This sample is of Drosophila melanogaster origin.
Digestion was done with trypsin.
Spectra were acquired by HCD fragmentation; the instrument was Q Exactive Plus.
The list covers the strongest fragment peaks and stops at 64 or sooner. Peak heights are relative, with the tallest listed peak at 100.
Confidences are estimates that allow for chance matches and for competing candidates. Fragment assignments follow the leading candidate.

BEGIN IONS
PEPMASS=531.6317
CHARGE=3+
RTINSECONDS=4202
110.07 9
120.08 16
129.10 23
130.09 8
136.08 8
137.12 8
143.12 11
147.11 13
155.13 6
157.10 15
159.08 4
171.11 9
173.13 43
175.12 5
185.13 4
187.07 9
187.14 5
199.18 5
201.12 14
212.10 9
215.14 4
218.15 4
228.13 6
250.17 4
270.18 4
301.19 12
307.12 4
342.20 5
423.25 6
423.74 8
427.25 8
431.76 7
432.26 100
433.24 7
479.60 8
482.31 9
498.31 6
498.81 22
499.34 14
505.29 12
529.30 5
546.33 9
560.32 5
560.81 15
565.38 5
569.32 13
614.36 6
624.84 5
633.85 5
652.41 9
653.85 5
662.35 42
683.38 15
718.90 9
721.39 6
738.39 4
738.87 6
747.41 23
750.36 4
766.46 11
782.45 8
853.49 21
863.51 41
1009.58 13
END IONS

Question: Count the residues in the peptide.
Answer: The peptide has 17 residues.

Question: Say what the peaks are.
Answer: 147.11 [y1 +K], 218.15 [y2 +A], 433.24 [y5 +SGA], 546.33 [y6 +L], 683.38 [y7 +H], 342.20 [y7(2+)], 782.45 [y8 +V], 853.49 [y9 +A], 427.25 [y9(2+)], 1009.58 [y11 +GV], 505.29 [y11(2+)], 569.32 [y12(2+) +Q], 633.85 [y13(2+) +E], 662.35 [y14(2+) +G], 718.90 [y15(2+) +L], 479.60 [y15(3+)], 747.41 [y16(2+) +G], 157.10 [b2 +VG], 270.18 [b3 +L], 130.09 [y1-NH3], 201.12 [y2-NH3], 529.30 [y6-NH3], 560.32 [y12-H2O(2+)], 560.81 [y12-NH3(2+)], 624.84 [y13-H2O(2+)], 653.85 [y14-NH3(2+)], 129.10 [a2], 143.12 [internal-GL-CO], 159.08 [internal-GE-CO], 171.11 [internal-GL], 187.07 [internal-GE], 228.13 [internal-GLG], 110.07 [imm. H]

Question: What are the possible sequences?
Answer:
1) VGLGEQGVAVHLSGAAK, 0.99